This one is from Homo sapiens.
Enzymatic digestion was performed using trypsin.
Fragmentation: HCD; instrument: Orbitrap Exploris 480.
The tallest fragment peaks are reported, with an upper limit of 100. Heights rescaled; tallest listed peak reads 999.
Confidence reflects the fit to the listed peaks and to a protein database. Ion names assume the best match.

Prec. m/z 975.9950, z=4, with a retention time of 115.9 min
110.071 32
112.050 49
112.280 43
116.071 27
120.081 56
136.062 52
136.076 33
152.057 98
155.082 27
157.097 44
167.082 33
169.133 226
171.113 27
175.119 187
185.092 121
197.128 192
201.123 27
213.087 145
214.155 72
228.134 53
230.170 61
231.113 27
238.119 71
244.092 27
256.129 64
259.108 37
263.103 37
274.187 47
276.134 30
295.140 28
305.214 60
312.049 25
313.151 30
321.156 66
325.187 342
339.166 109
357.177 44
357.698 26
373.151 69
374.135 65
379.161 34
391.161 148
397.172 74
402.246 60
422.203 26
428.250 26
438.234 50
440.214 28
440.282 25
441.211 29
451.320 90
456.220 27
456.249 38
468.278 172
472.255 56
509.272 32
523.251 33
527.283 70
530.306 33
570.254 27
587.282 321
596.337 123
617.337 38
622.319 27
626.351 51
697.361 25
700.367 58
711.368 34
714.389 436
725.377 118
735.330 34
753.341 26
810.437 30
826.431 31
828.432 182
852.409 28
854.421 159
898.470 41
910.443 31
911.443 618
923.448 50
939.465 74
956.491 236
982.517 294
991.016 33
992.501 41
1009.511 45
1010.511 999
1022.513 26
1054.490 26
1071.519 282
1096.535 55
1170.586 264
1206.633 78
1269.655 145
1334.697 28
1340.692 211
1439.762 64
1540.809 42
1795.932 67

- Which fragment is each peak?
  175.119: y1 +R; 274.187: y2 +V; 402.246: y3 +Q; 530.306: y4 +Q; 617.337: y5 +S; 714.389: y6 +P; 357.698: y6²⁺; 828.432: y7 +N; 956.491: y8 +Q; 1071.519: y9 +D; 1170.586: y10 +V; 1269.655: y11 +V; 1340.692: y12 +A; 1439.762: y13 +V; 1540.809: y14 +T; 1795.932: y17 +PGT; 898.470: y17²⁺; 468.278: b1 +[TMTpro]-Y; 596.337: b2 +Q; 725.377: b3 +E; 854.421: b4 +E; 911.443: b5 +G; 1010.511: b6 +V; 1206.633: b8 +PV; 1334.697: b9 +Q; 697.361: y6-NH3; 939.465: y8-NH3; 1054.490: y9-NH3; 992.501: b6-H2O; 440.282: a1; 826.431: a4; 982.517: a6; 155.082: int PG; 157.097: int GV; 167.082: int PS-H2O; 169.133: int VP-CO; 171.113: int VA; 185.092: int PS; 197.128: int VP; 201.123: int TV; 213.087: int PD; 228.134: int VQ; 238.119: int PGT-H2O; 244.092: int DQ; 256.129: int PGT; 263.103: int FD; 276.134: int QF; 295.140: int PSQ-H2O; 313.151: int PSQ; 325.187: int PVQ; 339.166: int PSPG; 357.177: int PGTT; 391.161: int QFD; 397.172: int PDPS; 440.214: int PSPGT; 441.211: int PSQQ; 456.249: int PGTTV; 472.255: int PVQF; 527.283: int PGTTVA; 587.282: int PVQFD; 700.367: int PVQFDL; 120.081: Imm-F; 136.076: Imm-Y; 305.214: whole tag

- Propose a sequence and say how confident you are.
  [TMTpro]-YQEEGVPVQFDLPDPSPGTTVAVVDQNPSQQVR
Est. probability: 99%
Runners-up: none close

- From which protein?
  Isoform 3 of Unconventional myosin-XVIIIb (MYO18B, Q8IUG5-3), residues 991 to 1023.

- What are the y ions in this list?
  y1, y2, y3, y4, y5, y6, y7, y8, y9, y10, y11, y12, y13, y14 and y17.